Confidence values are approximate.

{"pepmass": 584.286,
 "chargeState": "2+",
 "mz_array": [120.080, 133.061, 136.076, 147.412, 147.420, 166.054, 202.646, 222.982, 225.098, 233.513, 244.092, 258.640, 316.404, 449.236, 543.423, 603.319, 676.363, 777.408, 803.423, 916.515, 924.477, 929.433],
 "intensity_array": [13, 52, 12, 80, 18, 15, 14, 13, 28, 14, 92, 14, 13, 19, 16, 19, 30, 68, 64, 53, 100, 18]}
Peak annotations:
449.236	y4
676.363	y6 +NL
777.408	y7 +T
924.477	y8 +F
244.092	b2 +DQ
120.080	Imm-F
Putative IDs:
  DQFTNLNTSK, probability 90%
Molecular formula: C49H78N14O19; Calculated mass: 1166.5568 Da; Cleavages seen: 4 of 9; Source protein: Leucine-rich repeat-containing G-protein coupled receptor 5-like (LOC113494743, A0A7E5VKY3); Location: 637-646; Order taken from the database: D1-Q2, N5-L6, N7-K10

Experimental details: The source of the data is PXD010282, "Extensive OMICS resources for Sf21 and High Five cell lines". Organisms in this study: Spodoptera frugiperda and Trichoplusia ni. The sample: strain: High Five; material: cells; extract: tryptic peptides, high pH reversed-phase prefractionated; method: MaxQuant Andromeda peak list, HCD FTMS. Digest: trypsin. Charge deconvolution was applied to those fragments whose charge was readable.